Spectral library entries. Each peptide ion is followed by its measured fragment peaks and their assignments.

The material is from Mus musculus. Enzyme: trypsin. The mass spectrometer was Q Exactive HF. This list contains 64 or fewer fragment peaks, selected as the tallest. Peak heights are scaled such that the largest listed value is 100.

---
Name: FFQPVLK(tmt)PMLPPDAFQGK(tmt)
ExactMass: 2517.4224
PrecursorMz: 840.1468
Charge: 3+
mz_array: [230.170, 120.081, 543.334, 656.418, 376.276, 433.297, 267.149, 1088.594, 769.502, 667.470, 543.369, 561.356, 169.134, 779.461, 310.140, 544.800, 329.238, 991.541, 430.286, 248.181, 197.128, 386.260, 708.424, 471.349, 508.261, 607.329, 284.124, 213.087, 313.243, 229.101, 790.397, 301.244, 534.345, 639.476, 136.076, 295.144, 188.160, 598.413, 617.381, 343.254, 185.092, 227.103, 735.387, 894.487, 699.442, 276.134, 741.508, 677.312, 505.318, 381.177, 895.564, 167.082, 428.307, 201.106, 176.160, 499.344, 345.197, 741.470, 778.501, 1089.665, 1429.772, 229.167, 544.329, 500.250]
intensity_array: [100, 46, 41, 32, 27, 27, 20, 19, 18, 18, 14, 14, 12, 12, 11, 11, 11, 11, 10, 10, 10, 9, 9, 9, 8, 8, 8, 7, 7, 7, 7, 6, 6, 6, 6, 6, 6, 6, 6, 6, 6, 5, 5, 5, 5, 5, 5, 5, 5, 5, 5, 5, 5, 5, 5, 4, 4, 4, 4, 4, 4, 4, 4, 4]
ion: ["whole tag", "imm(F)", null, null, "y1", "y2", "a2", "y8", null, "int PVLK(tmt)", null, "y3", null, "y5", "int PPD", "y8(2+)", null, "y7", null, null, null, null, "y4", null, null, null, "int PDA", null, null, null, null, null, null, null, null, "b2", null, null, null, null, null, null, null, "y6", "int LK(tmt)PM", null, null, null, null, "int PPDA", "int PVLK(tmt)PM", null, null, null, null, null, null, null, null, "b7", "y11", null, "y3-NH3", null]
Estimated confidence: confident

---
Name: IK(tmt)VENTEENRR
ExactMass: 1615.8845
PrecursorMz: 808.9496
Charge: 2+
mz_array: [175.119, 386.260, 230.171, 212.632, 730.899, 212.639, 800.436, 304.042, 1302.665, 778.932, 813.504, 1172.635, 1399.730, 1398.728, 471.349, 159.133, 570.417, 699.462, 1043.597, 188.160, 158.092, 1441.736, 707.893, 176.160, 485.327, 236.151, 157.108, 138.543]
intensity_array: [100, 42, 30, 30, 22, 21, 19, 16, 12, 12, 7, 7, 7, 6, 6, 6, 6, 6, 6, 5, 4, 4, 4, 4, 4, 4, 4, 4]
ion: ["y1", null, "whole tag", null, null, null, "precursor-NH3(2+)", null, null, null, "b5", "b8", null, null, "b2", null, "b3", "b4", "b7", null, "y1-NH3", null, null, null, null, null, "y1-H2O", null]
Estimated confidence: confident